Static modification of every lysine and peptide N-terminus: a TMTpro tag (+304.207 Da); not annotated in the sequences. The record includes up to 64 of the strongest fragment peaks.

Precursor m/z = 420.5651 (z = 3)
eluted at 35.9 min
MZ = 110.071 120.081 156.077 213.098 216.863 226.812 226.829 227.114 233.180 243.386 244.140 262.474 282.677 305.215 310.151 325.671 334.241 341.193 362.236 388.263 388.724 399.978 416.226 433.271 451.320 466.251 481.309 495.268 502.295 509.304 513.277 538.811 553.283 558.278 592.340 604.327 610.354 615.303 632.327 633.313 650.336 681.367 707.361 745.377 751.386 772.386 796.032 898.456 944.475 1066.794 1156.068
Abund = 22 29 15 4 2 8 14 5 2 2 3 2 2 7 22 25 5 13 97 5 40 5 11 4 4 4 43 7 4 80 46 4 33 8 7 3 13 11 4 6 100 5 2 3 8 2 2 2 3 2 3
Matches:
- GFTPSRPGH 99%
Calculated monoisotopic mass: 1258.6743 Da | Precursor mass error: -0.7 ppm | Cleavages seen: 8 of 8 | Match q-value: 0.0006 | Order not fixed by the main ion series: none
Interpreted peaks:
y6 650.336
b1 362.236
b2 509.304
a2 481.309
y5 553.283
immonium F 120.081
y6^2 325.671
immonium H 110.071
y3 310.151
y1 156.077
b3 610.354
int(PSR) 341.193
y7 751.386
int(PSRPG) 495.268
b3-H2O 592.340
tag ion 305.215
y6-NH3 633.313
a1 334.241
y4 466.251
y2 213.098
y6-H2O 632.327
int(SR) 244.140
y8 898.456

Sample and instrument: Digestion was done with trypsin. Mass spectrometer: Orbitrap Fusion Lumos.